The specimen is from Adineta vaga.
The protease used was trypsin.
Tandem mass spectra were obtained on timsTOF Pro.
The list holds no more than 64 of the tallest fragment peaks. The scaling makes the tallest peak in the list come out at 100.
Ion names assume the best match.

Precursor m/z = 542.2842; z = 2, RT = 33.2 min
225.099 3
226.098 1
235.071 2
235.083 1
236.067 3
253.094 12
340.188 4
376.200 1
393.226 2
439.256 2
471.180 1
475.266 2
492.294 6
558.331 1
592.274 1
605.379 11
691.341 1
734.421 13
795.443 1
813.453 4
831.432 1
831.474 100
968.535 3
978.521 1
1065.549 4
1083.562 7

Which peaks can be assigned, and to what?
[(225.10, "a2"), (235.08, "b2-H2O"), (253.09, "b2"), (340.19, "internal PEI"), (376.20, "y3-NH3"), (393.23, "y3"), (439.26, "internal PEIV"), (475.27, "y4-NH3"), (492.29, "y4"), (592.27, "b5"), (605.38, "y5"), (691.34, "b6"), (734.42, "y6"), (831.47, "y7"), (968.54, "y8"), (1083.56, "precursor")]

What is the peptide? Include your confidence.
DHPEIVFAR
ID confidence: 99%

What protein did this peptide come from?
Sodium/potassium-transporting ATPase subunit alpha (EDS130_LOCUS8054, A0A813WU18, Adineta ricciae), residues 670 to 678 (shared; other genes: 4).